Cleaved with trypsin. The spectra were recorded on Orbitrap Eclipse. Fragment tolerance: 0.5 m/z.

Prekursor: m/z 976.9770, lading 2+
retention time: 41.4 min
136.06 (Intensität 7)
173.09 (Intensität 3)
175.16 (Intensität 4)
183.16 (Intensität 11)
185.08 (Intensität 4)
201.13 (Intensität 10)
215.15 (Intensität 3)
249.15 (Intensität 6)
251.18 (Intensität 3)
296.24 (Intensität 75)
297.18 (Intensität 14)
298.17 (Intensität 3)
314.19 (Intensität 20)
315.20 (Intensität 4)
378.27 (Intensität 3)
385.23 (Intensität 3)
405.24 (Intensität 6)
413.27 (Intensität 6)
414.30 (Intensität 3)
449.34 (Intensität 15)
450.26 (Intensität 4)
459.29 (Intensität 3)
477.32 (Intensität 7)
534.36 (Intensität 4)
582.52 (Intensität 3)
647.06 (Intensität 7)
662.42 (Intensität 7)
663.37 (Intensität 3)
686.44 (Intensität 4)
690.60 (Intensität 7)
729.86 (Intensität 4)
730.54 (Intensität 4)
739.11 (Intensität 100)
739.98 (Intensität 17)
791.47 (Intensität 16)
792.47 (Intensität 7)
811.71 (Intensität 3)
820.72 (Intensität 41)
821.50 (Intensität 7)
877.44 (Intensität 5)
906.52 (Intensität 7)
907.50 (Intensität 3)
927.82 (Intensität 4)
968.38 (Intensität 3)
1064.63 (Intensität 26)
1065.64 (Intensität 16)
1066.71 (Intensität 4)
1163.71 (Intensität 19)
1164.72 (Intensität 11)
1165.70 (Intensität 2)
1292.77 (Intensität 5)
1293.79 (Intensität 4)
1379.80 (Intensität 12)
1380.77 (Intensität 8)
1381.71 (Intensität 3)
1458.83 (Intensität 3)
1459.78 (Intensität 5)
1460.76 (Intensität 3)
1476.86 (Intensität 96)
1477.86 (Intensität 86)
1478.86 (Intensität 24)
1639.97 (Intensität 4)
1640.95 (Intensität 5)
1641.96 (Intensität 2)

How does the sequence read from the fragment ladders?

The precursor at m/z 976.9770 with charge 2+ has a neutral mass of 1951.939 Da.

y ions read from the C-terminal end; the starting point is water plus a proton (19.018):
y1 175.16: +156.14 = R
y3 405.24: +230.08 = maybe D + D, or E + T, or M + V; order not shown
y4 534.36: +129.12 = E
y5 662.42: +128.06 = K/Q
y6 791.47: +129.05 = E
y7 906.52: +115.05 = D
y9 1064.63: +158.11 = maybe A + S, or G + T; order not shown
y10 1163.71: +99.08 = V
y11 1292.77: +129.06 = E
y12 1379.80: +87.03 = S
y13 1476.86: +97.06 = P
y14 1639.97: +163.11 = Y
From the last y ion up to MH+: 312.98 = a gap that this step does not resolve

b series, N-terminal end first, starting from the mass of a proton (1.007):
b2 201.13: +200.12 = maybe A + E, or L/I + S, or T + V; order not shown
b3 314.19: +113.06 = L/I
b4 477.32: +163.13 = Y

These singly charged ions give only part of the sequence: [200.12 Da]LYPSEV[158.11 Da]DE(K/Q)E[230.08 Da]R. I and L are not distinguished.

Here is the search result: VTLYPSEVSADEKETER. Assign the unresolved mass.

VT accounts for the 200.12 gap (calc. 200.116).
SA accounts for the 158.11 gap (calc. 158.069).
TE accounts for the 230.08 gap (calc. 230.090).
Its calculated mass is 1951.937 Da, and the precursor gives 1951.939.

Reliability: very strong
Assigned peaks:
y(13)++: 739.11
y(13): 1476.86
y(13) 13C: 1477.86
b(3)-H2O: 296.24
y(14)++: 820.72
y(9): 1064.63
b(3): 314.19
y(10): 1163.71
y(9) 13C: 1065.64
y(6): 791.47
a(4): 449.34
y(12): 1379.80
b(2)-H2O: 183.16
y(10) 13C: 1164.72
b(2): 201.13
y(12) 13C: 1380.77
y(7): 906.52
y(6) 13C: 792.47
y(12)++: 690.60
Y immonium: 136.06
y(5): 662.42
b(4): 477.32
y(11)++: 647.06
y(3): 405.24
y(11): 1292.77
y(13)-NH3: 1459.78
y(11) 13C: 1293.79
y(4): 534.36
y(1): 175.16
y(16)++: 927.82
y(14): 1639.97
y(7) 13C: 907.50
y(13)-H2O: 1458.83
a(2): 173.09
y(13)-NH3 13C: 1460.76
y(5) 13C: 663.37
y(10)++: 582.52
b(4)-H2O: 459.29